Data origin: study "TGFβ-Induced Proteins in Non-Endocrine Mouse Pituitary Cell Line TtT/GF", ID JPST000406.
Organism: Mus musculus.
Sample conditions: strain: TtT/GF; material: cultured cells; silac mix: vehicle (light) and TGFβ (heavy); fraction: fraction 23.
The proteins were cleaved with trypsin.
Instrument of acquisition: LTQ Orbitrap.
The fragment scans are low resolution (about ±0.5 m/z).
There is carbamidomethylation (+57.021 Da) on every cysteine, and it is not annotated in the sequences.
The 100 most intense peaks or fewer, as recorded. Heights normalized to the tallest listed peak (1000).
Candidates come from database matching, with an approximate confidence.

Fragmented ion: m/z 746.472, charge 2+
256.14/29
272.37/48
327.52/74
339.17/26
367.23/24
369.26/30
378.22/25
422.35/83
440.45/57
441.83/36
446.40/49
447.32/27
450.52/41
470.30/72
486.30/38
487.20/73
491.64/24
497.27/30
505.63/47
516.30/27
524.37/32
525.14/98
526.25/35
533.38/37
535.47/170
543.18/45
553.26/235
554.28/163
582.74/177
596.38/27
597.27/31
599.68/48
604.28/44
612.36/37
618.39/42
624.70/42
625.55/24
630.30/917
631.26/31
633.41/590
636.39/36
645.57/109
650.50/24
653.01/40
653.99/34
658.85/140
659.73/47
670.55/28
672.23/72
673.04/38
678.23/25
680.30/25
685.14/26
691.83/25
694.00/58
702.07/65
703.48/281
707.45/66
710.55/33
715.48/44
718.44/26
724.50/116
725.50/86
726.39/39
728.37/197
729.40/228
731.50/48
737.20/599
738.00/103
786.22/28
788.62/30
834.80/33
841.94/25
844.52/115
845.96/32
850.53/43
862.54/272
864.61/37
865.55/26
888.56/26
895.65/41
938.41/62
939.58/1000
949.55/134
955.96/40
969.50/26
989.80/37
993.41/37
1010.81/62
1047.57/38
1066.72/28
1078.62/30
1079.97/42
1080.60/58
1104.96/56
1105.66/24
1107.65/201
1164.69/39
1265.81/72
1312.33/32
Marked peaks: 533.38 (y5+) | 630.30 (y6+ +P) | 939.58 (y9+ +PVL) | 1107.65 (y11+ +PA) | 1164.69 (y12+ +G) | 582.74 (y12++) | 1265.81 (y13+ +T) | 633.41 (y13++) | 553.26 (b6+) | 650.50 (b7+ +P) | 862.54 (b9+ +VL) | 516.30 (y5-NH3+) | 612.36 (y6-H2O+) | 367.23 (b4-H2O+) | 731.50 (b8-H2O+) | 844.52 (b9-H2O+) | 737.20 (precursor-H2O++) | 631.26 (y6+ iso1)
Match: IITGPAPVLPPAALR(+6.02)
Confidence in the match: secure
Modifications: a heavy SILAC label on R15
Share of listed intensity explained: 49%
Cleavages seen: 7 of 14
Order not fixed by the main ion series: P5-A6, V8-L9, P11-R15